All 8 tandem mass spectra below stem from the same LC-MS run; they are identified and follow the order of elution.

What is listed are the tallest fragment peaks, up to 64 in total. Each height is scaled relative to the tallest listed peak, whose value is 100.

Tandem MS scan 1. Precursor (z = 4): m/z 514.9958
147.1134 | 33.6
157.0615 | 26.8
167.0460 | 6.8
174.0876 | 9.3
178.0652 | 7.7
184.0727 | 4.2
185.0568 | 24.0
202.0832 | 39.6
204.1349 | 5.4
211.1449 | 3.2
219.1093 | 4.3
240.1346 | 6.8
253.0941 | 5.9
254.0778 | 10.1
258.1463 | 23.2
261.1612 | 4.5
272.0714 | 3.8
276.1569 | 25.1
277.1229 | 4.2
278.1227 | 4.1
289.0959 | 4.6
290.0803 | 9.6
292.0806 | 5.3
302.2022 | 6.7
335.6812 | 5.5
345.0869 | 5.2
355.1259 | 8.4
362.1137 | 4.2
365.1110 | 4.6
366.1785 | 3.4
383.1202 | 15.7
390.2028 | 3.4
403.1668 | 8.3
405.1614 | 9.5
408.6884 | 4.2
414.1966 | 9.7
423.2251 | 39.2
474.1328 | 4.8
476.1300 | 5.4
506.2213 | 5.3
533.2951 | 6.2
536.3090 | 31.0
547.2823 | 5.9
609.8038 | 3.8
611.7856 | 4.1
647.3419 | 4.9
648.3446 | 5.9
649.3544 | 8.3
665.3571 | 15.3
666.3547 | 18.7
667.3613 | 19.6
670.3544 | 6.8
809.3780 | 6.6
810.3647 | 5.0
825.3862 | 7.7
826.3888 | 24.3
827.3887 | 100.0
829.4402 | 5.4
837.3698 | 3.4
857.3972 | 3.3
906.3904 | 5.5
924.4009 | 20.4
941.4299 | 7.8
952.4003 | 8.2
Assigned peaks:
- 147.11: y1
- 204.13: y2
- 533.30: y5
- 670.35: y6
- 335.68: y6++
- 547.28: y14+++
- 289.10: b2
- 258.15: y5-H2O++
- 272.07: b2-NH3
Candidate peptides: {"C[+57.0215]QEPC[+57.0215]RDTVQIHDITGK": "90%"}
Mods: carbamidomethylation on C1 and carbamidomethylation on C5
Calculated mass: 2055.9466 Da
Precursor error: +3.6 ppm
Probable second peptide in the scan: SNC[+57.0215]ELFEK [z=2] - b2 202.08, y2 276.16, b3 362.11, y3 423.23, y4 536.31, y5 665.36, y6 825.39

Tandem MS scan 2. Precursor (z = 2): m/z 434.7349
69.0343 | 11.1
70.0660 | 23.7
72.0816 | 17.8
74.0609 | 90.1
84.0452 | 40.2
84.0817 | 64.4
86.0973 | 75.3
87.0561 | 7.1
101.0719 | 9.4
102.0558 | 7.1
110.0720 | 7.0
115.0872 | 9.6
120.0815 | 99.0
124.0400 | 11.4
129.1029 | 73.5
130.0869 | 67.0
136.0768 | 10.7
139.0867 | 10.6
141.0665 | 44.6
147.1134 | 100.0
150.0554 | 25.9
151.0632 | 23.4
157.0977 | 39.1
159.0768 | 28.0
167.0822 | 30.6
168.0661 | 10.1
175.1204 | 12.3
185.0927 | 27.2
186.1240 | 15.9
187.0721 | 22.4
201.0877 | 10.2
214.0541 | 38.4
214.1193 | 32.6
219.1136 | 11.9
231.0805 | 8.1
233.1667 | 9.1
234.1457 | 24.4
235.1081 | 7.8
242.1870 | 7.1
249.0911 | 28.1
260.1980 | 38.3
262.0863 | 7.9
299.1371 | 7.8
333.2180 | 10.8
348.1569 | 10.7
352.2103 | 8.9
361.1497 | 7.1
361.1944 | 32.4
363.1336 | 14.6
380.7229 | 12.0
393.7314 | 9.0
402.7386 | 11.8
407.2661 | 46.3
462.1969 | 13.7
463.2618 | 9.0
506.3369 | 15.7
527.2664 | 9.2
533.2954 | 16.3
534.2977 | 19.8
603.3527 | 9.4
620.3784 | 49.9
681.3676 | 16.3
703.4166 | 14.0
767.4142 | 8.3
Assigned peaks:
- 147.11: y1
- 260.20: y2
- 407.27: y3
- 506.34: y4
- 620.38: y5
- 767.41: y6
- 249.09: b2
- 363.13: b3
- 129.10: y1-H2O
- 130.09: y1-NH3
- 242.19: y2-H2O
- 603.35: y5-NH3
- 703.42: y6-CH4SO
- 185.09: b2-CH4SO
- 231.08: b2-H2O
- 299.14: b3-CH4SO
- 74.06: a1
- 402.74: precursor-CH4SO++
- 186.12: internal-NV-CO
- 214.12: internal-NV
- 262.09: internal-M[+15.9949]N
- 72.08: imm. V
- 84.08: imm. K-NH3
- 86.10: imm. L/I
- 87.06: imm. N
- 120.08: imm. F
Candidate peptides: {"TM[+15.9949]NVFLK": "99%"}
Mods: oxidation on M2
Calculated mass: 867.4524 Da
Precursor error: +3.2 ppm

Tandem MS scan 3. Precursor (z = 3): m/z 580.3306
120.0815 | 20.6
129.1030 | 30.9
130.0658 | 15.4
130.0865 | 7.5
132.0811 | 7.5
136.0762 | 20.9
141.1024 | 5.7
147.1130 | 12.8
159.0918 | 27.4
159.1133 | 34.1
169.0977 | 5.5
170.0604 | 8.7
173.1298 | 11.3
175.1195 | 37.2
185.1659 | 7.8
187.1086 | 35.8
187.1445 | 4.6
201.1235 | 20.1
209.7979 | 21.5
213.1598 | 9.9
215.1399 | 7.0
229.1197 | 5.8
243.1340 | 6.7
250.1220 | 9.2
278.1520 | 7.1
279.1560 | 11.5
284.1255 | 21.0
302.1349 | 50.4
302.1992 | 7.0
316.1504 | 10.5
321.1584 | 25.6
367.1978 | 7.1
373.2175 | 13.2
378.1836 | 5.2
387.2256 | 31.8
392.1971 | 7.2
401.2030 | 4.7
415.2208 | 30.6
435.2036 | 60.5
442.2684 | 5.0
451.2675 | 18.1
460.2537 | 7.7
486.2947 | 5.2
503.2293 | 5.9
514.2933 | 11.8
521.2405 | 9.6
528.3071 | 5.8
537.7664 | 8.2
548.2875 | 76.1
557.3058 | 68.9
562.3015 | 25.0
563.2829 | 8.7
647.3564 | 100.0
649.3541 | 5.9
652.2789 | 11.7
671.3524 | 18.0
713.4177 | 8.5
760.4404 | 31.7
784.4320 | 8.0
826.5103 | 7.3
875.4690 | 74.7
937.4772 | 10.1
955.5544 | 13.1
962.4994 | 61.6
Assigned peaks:
- 175.12: y1
- 373.22: y3
- 460.25: y4
- 557.31: y5
- 279.16: y5++
- 671.35: y6
- 784.43: y7
- 649.35: y12++
- 442.27: b4
- 713.42: b7
- 826.51: b8
- 955.55: b9
Candidate peptides: {"IKEALTGLELNPSPTR": "99%"}
Mods: none
Calculated mass: 1737.9625 Da
Precursor error: +4.3 ppm

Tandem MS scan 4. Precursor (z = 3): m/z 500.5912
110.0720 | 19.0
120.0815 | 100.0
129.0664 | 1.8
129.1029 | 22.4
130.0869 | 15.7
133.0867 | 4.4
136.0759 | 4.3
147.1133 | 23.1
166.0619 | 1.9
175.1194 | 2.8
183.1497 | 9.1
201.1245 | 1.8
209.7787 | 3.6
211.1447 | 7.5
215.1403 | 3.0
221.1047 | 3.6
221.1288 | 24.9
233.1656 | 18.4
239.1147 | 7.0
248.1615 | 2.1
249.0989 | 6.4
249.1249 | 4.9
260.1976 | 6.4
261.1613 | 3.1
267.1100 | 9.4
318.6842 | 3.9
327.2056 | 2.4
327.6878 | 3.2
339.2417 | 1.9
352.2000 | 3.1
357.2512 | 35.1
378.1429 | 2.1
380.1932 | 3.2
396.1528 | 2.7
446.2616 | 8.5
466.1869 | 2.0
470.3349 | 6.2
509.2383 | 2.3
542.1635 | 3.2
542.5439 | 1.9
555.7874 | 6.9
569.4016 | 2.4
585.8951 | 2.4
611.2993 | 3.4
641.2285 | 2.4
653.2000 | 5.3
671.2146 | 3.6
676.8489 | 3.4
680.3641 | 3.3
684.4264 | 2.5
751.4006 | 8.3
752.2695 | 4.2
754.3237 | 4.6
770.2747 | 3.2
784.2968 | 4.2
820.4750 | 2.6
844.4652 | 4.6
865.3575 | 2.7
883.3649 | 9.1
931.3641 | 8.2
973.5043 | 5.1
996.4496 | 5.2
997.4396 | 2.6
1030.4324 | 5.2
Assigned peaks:
- 147.11: y1
- 260.20: y2
- 357.25: y3
- 470.33: y4
- 569.40: y5
- 684.43: y6
- 844.47: y7
- 973.50: y8
- 555.79: y9++
- 676.85: y11++
- 261.16: b2
- 931.36: b7
- 466.19: b7++
- 1030.43: b8
- 129.10: y1-H2O
- 130.09: y1-NH3
- 339.24: y3-H2O
- 611.30: y10-H2O++
- 233.17: a2
- 183.15: internal-LP-CO
- 211.14: internal-LP
- 239.11: internal-EH-CO
- 249.10: internal-EH-H2O
- 267.11: internal-EH
- 378.14: internal-EHE-H2O
- 380.19: internal-LEH
- 396.15: internal-EHE
- 509.24: internal-LEHE
- 110.07: imm. H
- 120.08: imm. F
Candidate peptides: {"FLEHEC[+57.0215]DVLPLK": "99%"}
Mods: carbamidomethylation on C6
Calculated mass: 1498.7490 Da
Precursor error: +1.8 ppm

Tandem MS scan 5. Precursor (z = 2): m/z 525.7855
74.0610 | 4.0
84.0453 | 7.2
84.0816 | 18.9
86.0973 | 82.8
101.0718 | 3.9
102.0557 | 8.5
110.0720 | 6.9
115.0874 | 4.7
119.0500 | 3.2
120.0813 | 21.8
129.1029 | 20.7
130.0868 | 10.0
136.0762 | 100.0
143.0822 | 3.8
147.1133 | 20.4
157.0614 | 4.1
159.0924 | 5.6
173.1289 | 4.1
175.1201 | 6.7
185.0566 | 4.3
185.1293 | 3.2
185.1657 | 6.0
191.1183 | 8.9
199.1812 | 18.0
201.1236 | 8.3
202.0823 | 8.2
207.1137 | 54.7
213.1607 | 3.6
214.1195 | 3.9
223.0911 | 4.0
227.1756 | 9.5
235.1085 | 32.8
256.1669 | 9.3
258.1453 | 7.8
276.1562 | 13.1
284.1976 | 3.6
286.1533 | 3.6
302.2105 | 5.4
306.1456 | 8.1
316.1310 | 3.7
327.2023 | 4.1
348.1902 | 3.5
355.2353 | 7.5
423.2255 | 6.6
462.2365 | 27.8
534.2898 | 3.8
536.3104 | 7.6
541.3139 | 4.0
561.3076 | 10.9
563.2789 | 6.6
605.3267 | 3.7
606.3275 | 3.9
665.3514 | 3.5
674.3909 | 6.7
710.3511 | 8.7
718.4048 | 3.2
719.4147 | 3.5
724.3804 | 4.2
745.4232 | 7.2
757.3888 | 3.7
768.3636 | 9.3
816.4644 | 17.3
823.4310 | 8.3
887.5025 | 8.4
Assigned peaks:
- 147.11: y1
- 276.16: y2
- 462.24: y3
- 561.31: y4
- 674.39: y5
- 745.42: y6
- 816.46: y7
- 887.50: y8
- 235.11: b2
- 306.15: b3
- 129.10: y1-H2O
- 130.09: y1-NH3
- 258.15: y2-H2O
- 207.11: a2
- 115.09: internal-AA-CO
- 143.08: internal-AA
- 185.13: internal-AL
- 185.17: internal-LV-CO
- 213.16: internal-LV
- 214.12: internal-AAA
- 256.17: internal-AAL
- 284.20: internal-ALV
- 286.15: internal-VW
- 316.13: internal-WE
- 327.20: internal-AAAL
- 355.24: internal-AALV
- 84.05: imm. E-H2O
- 84.08: imm. K-NH3
- 86.10: imm. L/I
- 102.06: imm. E
- 136.08: imm. Y
- 159.09: imm. W
Candidate peptides: {"YAAALVWEK": "99%"}
Mods: none
Calculated mass: 1049.5546 Da
Precursor error: +1.8 ppm

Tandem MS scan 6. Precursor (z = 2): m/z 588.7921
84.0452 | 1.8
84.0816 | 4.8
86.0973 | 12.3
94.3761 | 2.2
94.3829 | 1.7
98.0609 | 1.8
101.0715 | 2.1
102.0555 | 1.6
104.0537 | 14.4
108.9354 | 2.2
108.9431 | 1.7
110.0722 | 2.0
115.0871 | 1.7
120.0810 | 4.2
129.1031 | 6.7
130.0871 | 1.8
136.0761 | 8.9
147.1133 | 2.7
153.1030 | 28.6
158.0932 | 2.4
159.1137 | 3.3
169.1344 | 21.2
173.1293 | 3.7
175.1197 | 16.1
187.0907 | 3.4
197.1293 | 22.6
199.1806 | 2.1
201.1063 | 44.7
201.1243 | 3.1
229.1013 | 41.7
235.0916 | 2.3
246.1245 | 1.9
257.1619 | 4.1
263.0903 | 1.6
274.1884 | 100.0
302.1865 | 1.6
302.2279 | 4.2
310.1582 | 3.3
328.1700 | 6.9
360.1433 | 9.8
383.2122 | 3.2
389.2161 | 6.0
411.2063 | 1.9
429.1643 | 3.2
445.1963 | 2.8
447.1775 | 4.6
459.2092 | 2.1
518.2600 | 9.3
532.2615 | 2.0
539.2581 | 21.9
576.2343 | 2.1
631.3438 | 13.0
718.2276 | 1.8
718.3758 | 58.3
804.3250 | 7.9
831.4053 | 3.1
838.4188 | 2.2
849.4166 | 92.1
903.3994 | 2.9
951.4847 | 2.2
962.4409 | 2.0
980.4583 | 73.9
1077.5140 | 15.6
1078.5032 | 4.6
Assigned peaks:
- 175.12: y1
- 274.19: y2
- 389.22: y3
- 518.26: y4
- 631.34: y5
- 718.38: y6
- 849.42: y7
- 980.46: y8
- 1077.51: y9
- 539.26: y9++
- 197.13: b2
- 328.17: b3
- 459.21: b4
- 903.40: b8
- 158.09: y1-NH3
- 257.16: y2-NH3
- 831.41: y7-H2O
- 962.44: y8-H2O
- 310.16: b3-H2O
- 169.13: a2
- 173.13: internal-SL-CO
- 201.11: internal-PM-CO
- 201.12: internal-SL
- 229.10: internal-PM
- 263.09: internal-MM
- 360.14: internal-PMM
- 445.20: internal-SLED
- 447.18: internal-PMMS
- 84.05: imm. E-H2O
- 86.10: imm. L/I
- 102.06: imm. E
- 104.05: imm. M
Candidate peptides: {"VPMMSLEDVR": "99%"}
Mods: none
Calculated mass: 1175.5679 Da
Precursor error: +1.5 ppm

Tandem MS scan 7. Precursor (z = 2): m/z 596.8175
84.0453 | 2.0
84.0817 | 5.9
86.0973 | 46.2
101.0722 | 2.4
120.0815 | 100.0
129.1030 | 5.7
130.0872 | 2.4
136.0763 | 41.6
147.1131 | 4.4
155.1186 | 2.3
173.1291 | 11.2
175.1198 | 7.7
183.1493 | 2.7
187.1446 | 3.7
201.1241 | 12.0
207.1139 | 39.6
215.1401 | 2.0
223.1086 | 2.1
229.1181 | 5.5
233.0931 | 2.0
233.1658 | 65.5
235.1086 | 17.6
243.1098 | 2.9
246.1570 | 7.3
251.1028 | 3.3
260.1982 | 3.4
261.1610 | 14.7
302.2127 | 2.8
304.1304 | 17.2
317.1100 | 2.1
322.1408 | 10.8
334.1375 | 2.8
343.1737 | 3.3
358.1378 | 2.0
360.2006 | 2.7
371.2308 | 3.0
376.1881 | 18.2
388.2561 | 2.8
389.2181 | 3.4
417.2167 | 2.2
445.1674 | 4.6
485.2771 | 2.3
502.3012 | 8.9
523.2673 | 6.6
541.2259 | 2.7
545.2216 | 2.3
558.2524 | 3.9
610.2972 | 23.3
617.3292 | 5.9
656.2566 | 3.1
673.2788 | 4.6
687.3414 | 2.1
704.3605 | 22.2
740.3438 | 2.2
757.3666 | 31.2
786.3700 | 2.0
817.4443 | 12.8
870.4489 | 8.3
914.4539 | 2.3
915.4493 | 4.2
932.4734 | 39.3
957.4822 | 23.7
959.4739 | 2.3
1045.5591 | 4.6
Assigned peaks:
- 147.11: y1
- 260.20: y2
- 388.26: y3
- 502.30: y4
- 617.33: y5
- 704.36: y6
- 817.44: y7
- 932.47: y8
- 1045.56: y9
- 261.16: b2
- 376.19: b3
- 129.10: y1-H2O
- 130.09: y1-NH3
- 371.23: y3-NH3
- 485.28: y4-NH3
- 914.45: y8-H2O
- 915.45: y8-NH3
- 233.17: a2
- 173.13: internal-LS-CO
- 201.12: internal-LS
- 229.12: internal-LD
- 243.11: internal-NQ
- 317.11: internal-SDN
- 358.14: internal-DNQ
- 445.17: internal-SDNQ
- 84.05: imm. Q-NH3
- 84.08: imm. K-NH3
- 86.10: imm. L/I
- 101.07: imm. Q
- 120.08: imm. F
Candidate peptides: {"FLDLSDNQLK": "99%"}
Mods: none
Calculated mass: 1191.6136 Da
Precursor error: +5.8 ppm
Probable second peptide in the scan: AYSLFSYNAR [z=2] - y1 175.12, b2 235.11, y2 246.16, b3 322.14, y3 360.20, y4 523.27, y5 610.30, y6 757.37, y7 870.45, y8 957.48

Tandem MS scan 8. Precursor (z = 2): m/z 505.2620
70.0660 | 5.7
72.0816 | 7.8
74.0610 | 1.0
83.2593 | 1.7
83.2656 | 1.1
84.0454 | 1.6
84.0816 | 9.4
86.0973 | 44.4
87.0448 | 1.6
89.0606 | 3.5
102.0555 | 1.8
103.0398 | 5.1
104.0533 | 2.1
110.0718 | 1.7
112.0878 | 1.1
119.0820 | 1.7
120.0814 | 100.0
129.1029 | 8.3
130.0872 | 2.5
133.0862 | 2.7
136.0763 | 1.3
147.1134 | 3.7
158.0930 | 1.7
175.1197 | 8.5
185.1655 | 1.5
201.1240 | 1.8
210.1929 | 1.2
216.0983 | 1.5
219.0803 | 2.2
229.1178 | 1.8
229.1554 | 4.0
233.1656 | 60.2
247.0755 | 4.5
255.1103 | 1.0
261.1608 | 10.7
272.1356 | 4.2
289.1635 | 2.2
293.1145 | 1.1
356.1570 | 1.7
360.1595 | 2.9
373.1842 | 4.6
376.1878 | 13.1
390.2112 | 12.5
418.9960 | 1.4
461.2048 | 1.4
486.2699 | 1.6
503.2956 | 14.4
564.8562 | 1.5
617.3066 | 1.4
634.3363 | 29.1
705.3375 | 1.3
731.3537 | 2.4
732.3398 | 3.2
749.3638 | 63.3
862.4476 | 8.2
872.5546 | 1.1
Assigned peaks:
- 175.12: y1
- 289.16: y2
- 390.21: y3
- 503.30: y4
- 634.34: y5
- 749.36: y6
- 862.45: y7
- 261.16: b2
- 376.19: b3
- 158.09: y1-NH3
- 272.14: y2-NH3
- 373.18: y3-NH3
- 486.27: y4-NH3
- 617.31: y5-NH3
- 731.35: y6-H2O
- 732.34: y6-NH3
- 233.17: a2
- 201.12: internal-LD-CO
- 216.10: internal-TN
- 219.08: internal-DM-CO
- 229.12: internal-LD
- 247.08: internal-DM
- 360.16: internal-LDM
- 461.20: internal-DMLT
- 74.06: imm. T
- 86.10: imm. L/I
- 104.05: imm. M
- 112.09: imm. R-NH3
- 120.08: imm. F
Candidate peptides: {"FLDMLTNR": "99%"}
Mods: none
Calculated mass: 1008.5063 Da
Precursor error: +3.2 ppm

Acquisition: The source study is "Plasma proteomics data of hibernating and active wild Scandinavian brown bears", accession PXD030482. The sample comes from Ursus arctos arctos. EDTA plasma denatured with deoxycholate, reduced, alkylated, 50K MWCO filtration, permeate trypsin digested, StageTip desalted; nanoLC (C18, 60 min gradient) Q Exactive HF, data-dependent top-20 HCD, positive mode. The enzyme used for digestion was trypsin. Precursors were fragmented using HCD; instrument: Q Exactive HF.